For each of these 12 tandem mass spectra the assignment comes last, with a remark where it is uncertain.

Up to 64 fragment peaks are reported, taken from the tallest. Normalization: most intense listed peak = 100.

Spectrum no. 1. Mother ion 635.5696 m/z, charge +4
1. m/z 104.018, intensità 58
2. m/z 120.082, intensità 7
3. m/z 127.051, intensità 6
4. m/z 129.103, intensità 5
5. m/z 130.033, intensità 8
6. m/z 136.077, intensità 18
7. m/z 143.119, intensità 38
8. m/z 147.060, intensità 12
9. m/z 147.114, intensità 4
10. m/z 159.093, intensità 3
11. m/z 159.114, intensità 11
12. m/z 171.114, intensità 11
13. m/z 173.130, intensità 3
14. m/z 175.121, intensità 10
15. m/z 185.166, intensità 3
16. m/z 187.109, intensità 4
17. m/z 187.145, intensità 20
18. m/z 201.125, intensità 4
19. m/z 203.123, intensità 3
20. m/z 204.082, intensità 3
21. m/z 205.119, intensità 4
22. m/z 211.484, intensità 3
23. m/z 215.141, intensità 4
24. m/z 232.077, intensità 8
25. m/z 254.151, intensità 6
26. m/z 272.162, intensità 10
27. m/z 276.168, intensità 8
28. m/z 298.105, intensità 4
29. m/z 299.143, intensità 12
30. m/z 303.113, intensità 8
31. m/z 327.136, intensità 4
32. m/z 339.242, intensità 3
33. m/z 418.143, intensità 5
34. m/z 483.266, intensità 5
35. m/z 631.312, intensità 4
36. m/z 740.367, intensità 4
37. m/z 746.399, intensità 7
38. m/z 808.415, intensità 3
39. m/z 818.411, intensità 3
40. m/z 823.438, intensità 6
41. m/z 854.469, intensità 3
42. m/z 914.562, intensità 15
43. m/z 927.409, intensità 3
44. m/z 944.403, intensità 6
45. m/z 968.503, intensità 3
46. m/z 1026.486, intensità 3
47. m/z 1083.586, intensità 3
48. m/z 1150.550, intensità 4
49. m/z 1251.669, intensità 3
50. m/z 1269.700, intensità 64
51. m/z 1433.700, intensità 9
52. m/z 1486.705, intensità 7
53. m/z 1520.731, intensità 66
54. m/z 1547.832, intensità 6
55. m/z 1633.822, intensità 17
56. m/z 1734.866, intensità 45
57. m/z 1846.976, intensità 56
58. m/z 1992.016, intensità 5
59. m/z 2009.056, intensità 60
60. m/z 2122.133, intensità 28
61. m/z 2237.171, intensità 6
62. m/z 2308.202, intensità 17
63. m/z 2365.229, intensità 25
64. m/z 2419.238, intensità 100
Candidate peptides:
  C[+71.0371]GADIPIEERDPEEVRQISGVR (confidence 0.90)
Protein's organism: Bacillus subtilis | Observed mass: 2538.249 Da
Peak assignments: a1 at 147.060, y1 at 175.121, a2 at 204.082, b2 at 232.077, b3 at 303.113, b4 at 418.143, prec-NH3++++ at 631.312, int(PIEERD) at 740.367, y19+++ at 746.399, y8 at 914.562, y11 at 1269.700, y17-NH3 at 1992.016, y17 at 2009.056, y18 at 2122.133, y19 at 2237.171, y20 at 2308.202, y21 at 2365.229

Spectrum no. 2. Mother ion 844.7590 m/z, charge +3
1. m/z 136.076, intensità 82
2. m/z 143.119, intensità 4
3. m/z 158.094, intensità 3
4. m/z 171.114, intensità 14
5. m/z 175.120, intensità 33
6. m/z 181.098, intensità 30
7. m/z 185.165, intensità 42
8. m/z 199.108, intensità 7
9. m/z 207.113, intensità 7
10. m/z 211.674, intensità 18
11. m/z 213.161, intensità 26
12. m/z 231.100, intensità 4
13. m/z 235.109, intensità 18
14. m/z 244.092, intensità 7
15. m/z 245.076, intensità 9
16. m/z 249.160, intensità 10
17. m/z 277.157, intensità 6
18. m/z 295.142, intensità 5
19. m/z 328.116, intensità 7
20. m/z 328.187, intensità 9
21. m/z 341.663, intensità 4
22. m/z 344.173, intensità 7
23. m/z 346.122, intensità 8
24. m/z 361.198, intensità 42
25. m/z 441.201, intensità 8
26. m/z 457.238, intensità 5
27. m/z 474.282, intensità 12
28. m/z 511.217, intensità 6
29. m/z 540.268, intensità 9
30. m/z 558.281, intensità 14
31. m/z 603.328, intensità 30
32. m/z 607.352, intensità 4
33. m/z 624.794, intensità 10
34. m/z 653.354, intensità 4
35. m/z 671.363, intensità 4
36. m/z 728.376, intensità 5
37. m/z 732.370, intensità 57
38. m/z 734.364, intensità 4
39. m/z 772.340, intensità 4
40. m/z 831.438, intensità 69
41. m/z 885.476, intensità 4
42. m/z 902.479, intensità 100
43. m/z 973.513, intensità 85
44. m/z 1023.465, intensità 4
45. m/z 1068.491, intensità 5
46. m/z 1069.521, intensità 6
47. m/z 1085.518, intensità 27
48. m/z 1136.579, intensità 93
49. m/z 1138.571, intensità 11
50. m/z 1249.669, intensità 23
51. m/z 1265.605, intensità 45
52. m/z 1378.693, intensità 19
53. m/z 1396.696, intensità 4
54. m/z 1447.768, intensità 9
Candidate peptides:
  VLDETLGNENPTLYAAVEELWR (confidence 0.99)
Matched intensity: 90% | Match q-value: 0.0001 | Protein's organism: Bacillus subtilis | Observed mass: 2531.255 Da
Peak assignments: imm. Y at 136.076, int(LG-CO) at 143.119, y1-NH3 at 158.094, int(LG) at 171.114, y1 at 175.120, int(PT-H2O) at 181.098, a2 at 185.165, int(PT) at 199.108, int(YA-CO) at 207.113, b2 at 213.161, int(ET) at 231.100, int(YA) at 235.109, int(NE) at 244.092, int(DE) at 245.076, int(LY-CO) at 249.160, int(LY) at 277.157, b3 at 328.187, y2-NH3 at 344.173, y2 at 361.198, b4 at 457.238, y3 at 474.282, b5-H2O at 540.268, b5 at 558.281, y4 at 603.328, b6-H2O at 653.354, b6 at 671.363, b7 at 728.376, y5 at 732.370, y6 at 831.438, y7 at 902.479, y8 at 973.513, b10-NH3 at 1068.491, b10 at 1085.518, y9 at 1136.579, y10 at 1249.669, b12-H2O at 1265.605, b13-H2O at 1378.693, b13 at 1396.696, y12 at 1447.768

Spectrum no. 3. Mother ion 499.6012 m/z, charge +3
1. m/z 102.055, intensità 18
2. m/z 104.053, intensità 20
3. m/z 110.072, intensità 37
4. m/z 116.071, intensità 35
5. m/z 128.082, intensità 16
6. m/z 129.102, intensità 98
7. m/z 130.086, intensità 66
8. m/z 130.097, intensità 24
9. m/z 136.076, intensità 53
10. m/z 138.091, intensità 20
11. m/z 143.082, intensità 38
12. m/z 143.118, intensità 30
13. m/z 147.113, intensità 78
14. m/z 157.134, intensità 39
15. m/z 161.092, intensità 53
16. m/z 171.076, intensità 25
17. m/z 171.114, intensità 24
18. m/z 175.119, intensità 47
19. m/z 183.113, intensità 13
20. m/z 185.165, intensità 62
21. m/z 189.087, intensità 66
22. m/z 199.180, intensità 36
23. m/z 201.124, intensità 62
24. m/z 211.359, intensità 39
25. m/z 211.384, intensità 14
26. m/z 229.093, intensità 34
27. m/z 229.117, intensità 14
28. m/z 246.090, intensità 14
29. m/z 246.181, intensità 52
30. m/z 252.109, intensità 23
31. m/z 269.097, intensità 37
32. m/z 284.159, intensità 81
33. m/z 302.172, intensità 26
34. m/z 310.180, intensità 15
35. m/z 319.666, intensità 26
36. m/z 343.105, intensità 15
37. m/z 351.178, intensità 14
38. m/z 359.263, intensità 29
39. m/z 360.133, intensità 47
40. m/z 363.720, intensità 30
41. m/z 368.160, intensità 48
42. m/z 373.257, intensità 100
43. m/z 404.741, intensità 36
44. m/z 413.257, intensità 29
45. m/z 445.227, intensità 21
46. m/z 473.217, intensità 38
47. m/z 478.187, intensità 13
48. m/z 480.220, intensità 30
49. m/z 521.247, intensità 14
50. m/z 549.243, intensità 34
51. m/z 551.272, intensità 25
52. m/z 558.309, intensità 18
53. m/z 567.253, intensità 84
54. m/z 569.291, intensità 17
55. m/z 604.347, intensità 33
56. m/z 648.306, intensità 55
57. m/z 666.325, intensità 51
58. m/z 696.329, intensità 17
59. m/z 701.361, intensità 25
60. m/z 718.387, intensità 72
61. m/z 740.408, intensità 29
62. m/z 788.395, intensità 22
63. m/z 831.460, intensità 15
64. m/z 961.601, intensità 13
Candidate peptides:
  VNHESVLNNMIVK (confidence 0.99)
Matched intensity: 38% | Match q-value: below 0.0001 | Protein's organism: Bacillus subtilis | Observed mass: 1495.782 Da
Peak assignments: imm. E at 102.055, imm. M at 104.053, imm. H at 110.072, y1-H2O at 129.102, y1-NH3 at 130.086, y1 at 147.113, y2 at 246.181, b3 at 351.178, y3 at 359.263, int(NNM) at 360.133, int(LNNM) at 473.217, b4 at 480.220, b5-H2O at 549.243, b5 at 567.253, y5 at 604.347, b6-H2O at 648.306, b6 at 666.325, y6-NH3 at 701.361, y6 at 718.387

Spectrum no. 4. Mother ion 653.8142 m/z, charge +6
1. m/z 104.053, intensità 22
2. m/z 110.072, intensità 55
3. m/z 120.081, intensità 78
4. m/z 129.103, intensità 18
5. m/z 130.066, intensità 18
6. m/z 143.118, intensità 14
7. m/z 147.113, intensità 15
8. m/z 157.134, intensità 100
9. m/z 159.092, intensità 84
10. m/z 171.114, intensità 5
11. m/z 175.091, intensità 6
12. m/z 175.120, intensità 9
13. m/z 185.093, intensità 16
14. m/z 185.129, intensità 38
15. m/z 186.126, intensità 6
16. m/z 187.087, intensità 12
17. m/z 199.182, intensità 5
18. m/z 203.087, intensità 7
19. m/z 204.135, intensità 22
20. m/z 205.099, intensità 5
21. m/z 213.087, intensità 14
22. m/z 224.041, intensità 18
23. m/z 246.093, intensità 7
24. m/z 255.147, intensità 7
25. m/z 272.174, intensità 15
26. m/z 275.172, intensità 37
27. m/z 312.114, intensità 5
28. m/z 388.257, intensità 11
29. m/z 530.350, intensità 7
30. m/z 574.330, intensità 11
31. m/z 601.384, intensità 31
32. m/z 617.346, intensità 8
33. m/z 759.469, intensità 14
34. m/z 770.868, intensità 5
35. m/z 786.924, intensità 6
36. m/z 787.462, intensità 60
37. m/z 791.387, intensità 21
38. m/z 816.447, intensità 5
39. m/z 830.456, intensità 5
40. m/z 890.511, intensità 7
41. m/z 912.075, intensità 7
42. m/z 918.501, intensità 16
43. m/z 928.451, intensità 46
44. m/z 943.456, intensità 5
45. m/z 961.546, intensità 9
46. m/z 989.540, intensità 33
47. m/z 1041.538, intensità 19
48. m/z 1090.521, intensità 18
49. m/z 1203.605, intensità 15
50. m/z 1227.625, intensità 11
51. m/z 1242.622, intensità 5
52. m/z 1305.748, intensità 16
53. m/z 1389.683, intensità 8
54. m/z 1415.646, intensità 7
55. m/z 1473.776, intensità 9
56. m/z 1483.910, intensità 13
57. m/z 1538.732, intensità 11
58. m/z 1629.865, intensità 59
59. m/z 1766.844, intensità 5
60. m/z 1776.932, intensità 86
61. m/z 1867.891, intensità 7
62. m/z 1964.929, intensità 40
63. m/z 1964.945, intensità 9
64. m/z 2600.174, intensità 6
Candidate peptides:
  RILFAWMAVPDQDEGSHPTIDC[+71.0371]HWIHC[+71.0371]MTLPR (confidence 0.90)
Protein's organism: Bacillus subtilis | Observed mass: 3916.842 Da
Peak assignments: imm. M at 104.053, imm. H at 110.072, imm. F at 120.081, int(AV-CO) at 143.118, imm. W at 159.092, int(AV) at 171.114, int(MA-CO) at 175.091, y1 at 175.120, int(PD-CO) at 185.093, int(MA) at 203.087, int(PD) at 213.087, y2-NH3 at 255.147, y2 at 272.174, int(C[+71.0371]H) at 312.114, b4 at 530.350, b5 at 601.384, y5 at 617.346, a6 at 759.469, b6 at 787.462, y6 at 791.387, a7 at 890.511, b7 at 918.501, y7 at 928.451, a8 at 961.546, b8 at 989.540, y8 at 1041.538, y9 at 1227.625, y23++ at 1415.646, y11 at 1538.732, y13 at 1766.844, y14 at 1867.891, y15 at 1964.929, y21-H2O at 2600.174

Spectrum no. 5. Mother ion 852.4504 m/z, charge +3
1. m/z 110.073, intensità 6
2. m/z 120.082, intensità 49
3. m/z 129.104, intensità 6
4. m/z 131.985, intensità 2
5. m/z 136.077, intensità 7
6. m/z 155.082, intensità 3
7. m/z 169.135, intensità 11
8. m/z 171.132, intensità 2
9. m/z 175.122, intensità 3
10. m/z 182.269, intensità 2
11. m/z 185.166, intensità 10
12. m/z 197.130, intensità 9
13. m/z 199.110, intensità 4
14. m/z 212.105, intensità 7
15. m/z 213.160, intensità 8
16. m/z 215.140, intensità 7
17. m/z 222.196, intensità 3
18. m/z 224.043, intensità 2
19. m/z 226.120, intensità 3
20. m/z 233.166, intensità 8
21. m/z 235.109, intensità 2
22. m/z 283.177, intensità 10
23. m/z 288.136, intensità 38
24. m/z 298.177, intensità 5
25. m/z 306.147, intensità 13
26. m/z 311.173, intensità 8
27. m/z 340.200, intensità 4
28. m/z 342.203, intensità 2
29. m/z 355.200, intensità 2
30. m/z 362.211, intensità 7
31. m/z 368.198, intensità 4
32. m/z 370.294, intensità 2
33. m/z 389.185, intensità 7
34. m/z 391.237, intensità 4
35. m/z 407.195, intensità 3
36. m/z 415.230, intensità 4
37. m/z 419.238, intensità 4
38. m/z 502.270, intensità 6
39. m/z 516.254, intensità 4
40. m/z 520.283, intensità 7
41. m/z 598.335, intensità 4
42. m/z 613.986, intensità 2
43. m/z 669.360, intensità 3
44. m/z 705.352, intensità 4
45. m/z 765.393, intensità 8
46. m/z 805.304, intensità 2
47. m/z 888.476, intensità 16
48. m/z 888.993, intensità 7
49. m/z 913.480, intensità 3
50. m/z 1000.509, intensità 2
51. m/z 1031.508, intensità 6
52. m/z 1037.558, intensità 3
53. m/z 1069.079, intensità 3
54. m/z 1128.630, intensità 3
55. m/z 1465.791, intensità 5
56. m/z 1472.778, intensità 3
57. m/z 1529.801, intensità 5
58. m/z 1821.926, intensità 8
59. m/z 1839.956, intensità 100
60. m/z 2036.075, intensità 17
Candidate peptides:
  ASFITPVPGGVGPMTITM(ox)LAHNTVK (confidence 0.65)
  ASFITPVPGGVGPM(ox)TITMLAHNTVK (confidence 0.25)
The doubt is over which residue is modified.
Protein's organism: Bacillus subtilis | Observed mass: 2554.329 Da
Peak assignments under the best match: imm. H at 110.073, imm. F at 120.082, y1-H2O at 129.104, int(PG) at 155.082, int(PV-CO) at 169.135, int(PV) at 197.130, int(TP) at 199.110, int(PGG) at 212.105, int(IT) at 215.140, int(SF) at 235.109, b3-H2O at 288.136, int(TPV) at 298.177, b3 at 306.147, int(VPGG) at 311.173, int(FIT) at 362.211, int(PGGVG) at 368.198, a4 at 391.237, b4 at 419.238, b5-H2O at 502.270, b5 at 520.283, y5 at 598.335, y6 at 669.360, y14++ at 765.393, y21++ at 1069.079, y14-CH4SO at 1465.791, y13 at 1472.778, y14 at 1529.801, y18-H2O at 1821.926, y18 at 1839.956, y20 at 2036.075

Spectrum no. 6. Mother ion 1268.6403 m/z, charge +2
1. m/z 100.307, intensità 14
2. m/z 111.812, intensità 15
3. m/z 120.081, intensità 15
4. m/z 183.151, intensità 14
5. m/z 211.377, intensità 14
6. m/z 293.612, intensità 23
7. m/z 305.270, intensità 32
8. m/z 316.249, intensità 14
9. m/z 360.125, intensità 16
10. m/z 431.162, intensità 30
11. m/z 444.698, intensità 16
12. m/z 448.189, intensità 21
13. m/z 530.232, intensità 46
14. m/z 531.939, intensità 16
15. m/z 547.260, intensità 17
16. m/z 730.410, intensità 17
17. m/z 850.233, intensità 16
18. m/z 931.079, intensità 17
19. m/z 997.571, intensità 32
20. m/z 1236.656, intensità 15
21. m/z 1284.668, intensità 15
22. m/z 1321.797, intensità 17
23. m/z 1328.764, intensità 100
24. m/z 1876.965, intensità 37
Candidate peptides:
  QTM(ox)AVISDMSQPLGFAIGNALEVK (confidence 0.60)
Observed mass: 2535.266 Da
Peak assignments: imm. F at 120.081, b3-NH3 at 360.125, b4-NH3 at 431.162, b4 at 448.189, b5-NH3 at 530.232, b5 at 547.260, y7 at 730.410, prec-CH4SO++ at 1236.656, y13 at 1328.764, y18 at 1876.965

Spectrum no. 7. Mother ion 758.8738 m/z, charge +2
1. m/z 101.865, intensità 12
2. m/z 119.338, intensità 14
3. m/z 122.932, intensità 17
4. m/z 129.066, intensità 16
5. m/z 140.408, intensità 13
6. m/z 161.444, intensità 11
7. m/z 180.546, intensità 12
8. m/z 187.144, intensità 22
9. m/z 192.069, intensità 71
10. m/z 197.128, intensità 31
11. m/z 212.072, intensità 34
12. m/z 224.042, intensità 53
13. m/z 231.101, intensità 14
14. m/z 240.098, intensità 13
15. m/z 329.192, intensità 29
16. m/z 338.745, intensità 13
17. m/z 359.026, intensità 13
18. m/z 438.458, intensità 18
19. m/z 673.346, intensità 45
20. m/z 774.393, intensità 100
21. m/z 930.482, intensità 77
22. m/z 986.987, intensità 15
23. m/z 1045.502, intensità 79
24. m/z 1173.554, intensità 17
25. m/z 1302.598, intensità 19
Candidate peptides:
  LTEQDGVTC[+71.0371]GLGPR (confidence 0.90)
Protein's organism: Bacillus subtilis | Observed mass: 1515.733 Da
Peak assignments: a2 at 187.144, b2-H2O at 197.128, y3 at 329.192, y6 at 673.346, y7 at 774.393, y9 at 930.482, y10 at 1045.502, y11 at 1173.554, y12 at 1302.598

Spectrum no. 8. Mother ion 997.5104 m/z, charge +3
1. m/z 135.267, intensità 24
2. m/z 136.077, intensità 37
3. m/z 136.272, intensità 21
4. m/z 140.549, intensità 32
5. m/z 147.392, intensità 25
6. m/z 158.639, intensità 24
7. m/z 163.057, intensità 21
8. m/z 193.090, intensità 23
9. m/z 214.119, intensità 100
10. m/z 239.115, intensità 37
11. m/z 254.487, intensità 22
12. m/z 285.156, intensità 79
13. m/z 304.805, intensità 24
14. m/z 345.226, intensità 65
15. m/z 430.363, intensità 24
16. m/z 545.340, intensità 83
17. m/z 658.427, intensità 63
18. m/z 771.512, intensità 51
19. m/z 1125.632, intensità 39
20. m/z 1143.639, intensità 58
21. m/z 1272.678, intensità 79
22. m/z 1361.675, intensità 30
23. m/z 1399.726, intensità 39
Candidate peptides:
  VNAYASYATHAVIANATEENELLSLGIR (confidence 0.90)
Matched intensity: 72% | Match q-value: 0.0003 | Protein's organism: Bacillus subtilis | Observed mass: 2989.509 Da
Peak assignments: imm. Y at 136.077, b2 at 214.119, int(TH) at 239.115, b3 at 285.156, y3 at 345.226, y5 at 545.340, y6 at 658.427, y7 at 771.512, y10-H2O at 1125.632, y10 at 1143.639, y11 at 1272.678, b13 at 1361.675

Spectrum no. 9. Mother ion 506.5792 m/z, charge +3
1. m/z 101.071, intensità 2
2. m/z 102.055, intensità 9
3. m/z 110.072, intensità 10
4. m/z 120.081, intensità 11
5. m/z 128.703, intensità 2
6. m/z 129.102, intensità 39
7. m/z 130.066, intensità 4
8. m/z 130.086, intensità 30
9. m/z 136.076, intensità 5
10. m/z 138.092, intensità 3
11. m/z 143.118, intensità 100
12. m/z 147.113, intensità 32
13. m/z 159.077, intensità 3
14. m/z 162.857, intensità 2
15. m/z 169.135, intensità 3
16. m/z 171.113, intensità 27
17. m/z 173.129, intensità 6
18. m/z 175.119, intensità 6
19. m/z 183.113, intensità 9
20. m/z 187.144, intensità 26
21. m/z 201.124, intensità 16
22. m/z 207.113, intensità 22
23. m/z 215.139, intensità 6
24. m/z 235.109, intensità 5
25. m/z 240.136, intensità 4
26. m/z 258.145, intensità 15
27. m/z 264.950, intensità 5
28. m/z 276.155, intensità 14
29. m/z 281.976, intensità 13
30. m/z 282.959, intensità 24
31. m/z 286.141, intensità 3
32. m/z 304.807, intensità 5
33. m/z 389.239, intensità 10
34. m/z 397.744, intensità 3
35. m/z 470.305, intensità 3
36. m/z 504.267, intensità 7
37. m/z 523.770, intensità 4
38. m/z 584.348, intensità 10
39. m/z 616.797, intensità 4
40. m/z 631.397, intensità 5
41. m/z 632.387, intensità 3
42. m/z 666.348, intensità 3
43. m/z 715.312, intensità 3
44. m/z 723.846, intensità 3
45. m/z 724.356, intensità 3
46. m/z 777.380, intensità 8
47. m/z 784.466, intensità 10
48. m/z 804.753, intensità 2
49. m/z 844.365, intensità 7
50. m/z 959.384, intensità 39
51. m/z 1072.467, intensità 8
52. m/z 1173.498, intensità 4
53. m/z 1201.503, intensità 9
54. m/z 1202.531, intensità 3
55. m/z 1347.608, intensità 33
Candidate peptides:
  AVDADRAWEDLEK (confidence 0.99)
Matched intensity: 52% | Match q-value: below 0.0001 | Protein's organism: Bacillus subtilis | Observed mass: 1516.716 Da
Peak assignments: imm. E at 102.055, y1-H2O at 129.102, y2-NH3++ at 130.066, y1-NH3 at 130.086, a2 at 143.118, y1 at 147.113, b2 at 171.113, a3 at 258.145, y2 at 276.155, b3 at 286.141, y3 at 389.239, y4 at 504.267, y8++ at 523.770, y10++ at 616.797, y12++ at 723.846, y11 at 1347.608

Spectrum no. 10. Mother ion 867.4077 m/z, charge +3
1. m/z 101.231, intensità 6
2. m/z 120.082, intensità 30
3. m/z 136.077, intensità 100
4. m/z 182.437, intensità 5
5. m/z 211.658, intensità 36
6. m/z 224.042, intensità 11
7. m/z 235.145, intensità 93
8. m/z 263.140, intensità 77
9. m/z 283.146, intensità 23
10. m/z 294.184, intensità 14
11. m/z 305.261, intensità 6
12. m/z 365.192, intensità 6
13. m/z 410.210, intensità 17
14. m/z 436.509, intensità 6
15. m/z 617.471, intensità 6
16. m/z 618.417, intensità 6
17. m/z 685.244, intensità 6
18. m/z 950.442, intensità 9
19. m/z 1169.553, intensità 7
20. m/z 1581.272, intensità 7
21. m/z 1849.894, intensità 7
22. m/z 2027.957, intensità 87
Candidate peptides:
  YVFYPADTTTAEKYPDDTEVFK (confidence 0.60)
Observed mass: 2599.201 Da
Peak assignments: imm. F at 120.082, imm. Y at 136.077, a2 at 235.145, b2 at 263.140, y2 at 294.184, b3 at 410.210, y8 at 950.442, y20++ at 1169.553, y18 at 2027.957

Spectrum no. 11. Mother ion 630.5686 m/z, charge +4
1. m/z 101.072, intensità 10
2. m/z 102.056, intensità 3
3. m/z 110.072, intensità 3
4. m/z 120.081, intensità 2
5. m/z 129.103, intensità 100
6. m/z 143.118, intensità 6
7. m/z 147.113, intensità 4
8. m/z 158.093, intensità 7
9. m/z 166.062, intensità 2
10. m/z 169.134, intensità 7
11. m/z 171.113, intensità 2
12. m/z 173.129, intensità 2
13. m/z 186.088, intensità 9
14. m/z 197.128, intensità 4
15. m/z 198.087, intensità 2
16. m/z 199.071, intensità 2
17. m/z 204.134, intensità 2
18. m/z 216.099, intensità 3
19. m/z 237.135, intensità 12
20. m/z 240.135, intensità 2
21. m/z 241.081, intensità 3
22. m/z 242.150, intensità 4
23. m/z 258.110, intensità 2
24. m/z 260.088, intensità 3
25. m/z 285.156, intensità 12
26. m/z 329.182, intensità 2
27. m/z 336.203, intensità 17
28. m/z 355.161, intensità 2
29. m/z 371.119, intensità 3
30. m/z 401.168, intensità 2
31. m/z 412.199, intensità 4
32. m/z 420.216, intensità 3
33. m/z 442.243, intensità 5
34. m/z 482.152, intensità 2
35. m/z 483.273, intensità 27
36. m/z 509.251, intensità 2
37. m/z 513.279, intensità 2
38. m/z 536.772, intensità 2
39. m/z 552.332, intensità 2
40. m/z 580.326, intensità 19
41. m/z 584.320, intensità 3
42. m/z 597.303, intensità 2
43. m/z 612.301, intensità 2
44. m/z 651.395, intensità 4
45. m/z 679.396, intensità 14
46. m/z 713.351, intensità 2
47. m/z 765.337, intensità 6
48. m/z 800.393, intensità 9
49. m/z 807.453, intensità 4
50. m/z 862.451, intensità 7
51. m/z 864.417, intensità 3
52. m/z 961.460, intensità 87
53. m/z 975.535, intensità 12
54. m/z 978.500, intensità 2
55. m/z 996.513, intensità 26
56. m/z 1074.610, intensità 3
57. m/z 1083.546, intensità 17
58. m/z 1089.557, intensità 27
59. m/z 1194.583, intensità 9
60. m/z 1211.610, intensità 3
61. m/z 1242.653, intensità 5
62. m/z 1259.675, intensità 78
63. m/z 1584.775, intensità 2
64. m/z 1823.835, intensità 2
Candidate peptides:
  VHVFPVQEDGSLQSPVSEAAHTGK (confidence 0.99)
Matched intensity: 66% | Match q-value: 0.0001 | Protein's organism: Bacillus subtilis | Observed mass: 2518.245 Da
Peak assignments: imm. Q at 101.072, imm. E at 102.056, imm. H at 110.072, imm. F at 120.081, y1-H2O at 129.103, y1 at 147.113, int(PV-CO) at 169.134, int(PV) at 197.128, int(QS-H2O) at 198.087, y2 at 204.134, int(QS) at 216.099, b2 at 237.135, int(LQ) at 242.150, int(QE) at 258.110, int(DGS) at 260.088, int(SLQ) at 329.182, b3 at 336.203, y4 at 442.243, b4 at 483.273, y5 at 513.279, a5 at 552.332, b5 at 580.326, y6 at 584.320, y12-H2O++ at 597.303, a6 at 651.395, b6 at 679.396, y8 at 800.393, b7 at 807.453, y19-H2O++ at 961.460, y10-H2O at 978.500, y10 at 996.513, y11 at 1083.546, y12-NH3 at 1194.583, y12 at 1211.610, y18-NH3 at 1823.835

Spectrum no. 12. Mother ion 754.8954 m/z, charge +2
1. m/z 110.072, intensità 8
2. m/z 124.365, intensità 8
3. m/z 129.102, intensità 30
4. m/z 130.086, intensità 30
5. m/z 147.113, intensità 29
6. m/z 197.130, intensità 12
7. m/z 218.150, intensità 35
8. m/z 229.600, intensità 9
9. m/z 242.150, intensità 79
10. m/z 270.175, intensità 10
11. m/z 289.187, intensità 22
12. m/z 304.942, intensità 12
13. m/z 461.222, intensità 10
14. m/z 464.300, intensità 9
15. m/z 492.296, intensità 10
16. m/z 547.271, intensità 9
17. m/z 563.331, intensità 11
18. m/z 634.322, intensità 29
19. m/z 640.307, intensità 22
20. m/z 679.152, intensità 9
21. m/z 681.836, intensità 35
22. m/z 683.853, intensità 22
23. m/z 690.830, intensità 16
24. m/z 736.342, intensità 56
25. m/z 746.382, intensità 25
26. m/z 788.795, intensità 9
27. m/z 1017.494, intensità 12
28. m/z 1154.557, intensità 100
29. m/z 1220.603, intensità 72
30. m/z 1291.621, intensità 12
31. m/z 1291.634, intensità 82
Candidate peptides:
  AAVIHANREEEAAK (confidence 0.99)
Matched intensity: 78% | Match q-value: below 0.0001 | Protein's organism: Bacillus subtilis | Observed mass: 1507.776 Da
Peak assignments: imm. H at 110.072, y1-H2O at 129.102, y1-NH3 at 130.086, y1 at 147.113, y2 at 218.150, b3 at 242.150, y3 at 289.187, a5 at 464.300, b5 at 492.296, y5 at 547.271, b6 at 563.331, y11++ at 634.322, b13++ at 681.836, y12++ at 683.853, prec-NH3++ at 746.382, y9 at 1017.494, y10 at 1154.557, b11 at 1220.603, b12 at 1291.634

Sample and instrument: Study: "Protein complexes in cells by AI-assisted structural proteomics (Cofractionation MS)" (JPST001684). Sample organism: Bacillus subtilis subsp. subtilis str. 168. Digest: trypsin. The spectra were recorded on Q Exactive.